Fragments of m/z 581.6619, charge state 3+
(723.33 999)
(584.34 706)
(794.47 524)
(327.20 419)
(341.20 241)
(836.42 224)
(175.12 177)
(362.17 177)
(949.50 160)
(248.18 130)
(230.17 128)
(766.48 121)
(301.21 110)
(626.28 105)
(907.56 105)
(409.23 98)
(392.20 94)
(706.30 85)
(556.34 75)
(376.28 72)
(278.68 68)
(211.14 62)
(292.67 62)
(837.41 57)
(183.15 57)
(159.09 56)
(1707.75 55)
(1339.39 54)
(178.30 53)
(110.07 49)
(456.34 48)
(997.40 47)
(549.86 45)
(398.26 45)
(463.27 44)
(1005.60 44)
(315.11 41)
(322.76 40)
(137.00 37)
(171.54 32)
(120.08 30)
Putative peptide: [TMT6plex]-APWPLILPGC[Carbamidomethyl]PHR (confidence 99%)
Modified residues: a TMT 6/10/11-plex tag on the N-terminus and carbamidomethylation on C10
Elemental formula: C79[13C]4H128N21[15N]O17S
Precursor error: -0.8 ppm
Intensity explained: 73%
Backbone bonds with an ion: 9 of 12
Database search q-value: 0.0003
Species: Mus musculus
Observed mass: 1741.964 Da
Residues whose order the peaks leave open: P4-L5, G9-C10, P11-H12
Explained peaks:
110.07: immonium H
159.09: immonium W
175.12: y1
183.15: int PL-CO
211.14: int PL
230.17: cleaved tag
301.21: b1
315.11: int PGC[Carbamidomethyl]
362.17: y6++
392.20: y3-NH3
398.26: b2
409.23: y3
556.34: a3
584.34: b3
626.28: y5
706.30: y6-NH3
723.33: y6
766.48: a5
794.47: b5
836.42: y7
907.56: b6
949.50: y8

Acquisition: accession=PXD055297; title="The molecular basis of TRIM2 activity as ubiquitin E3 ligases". The study covers Homo sapiens and Mus musculus. The sample: method: TMT isobaric labelling, high pH reversed-phase fractionation, nanoLC-MS/MS DDA; fraction: fraction 7. Protease: trypsin. The spectra were recorded with HCD fragmentation.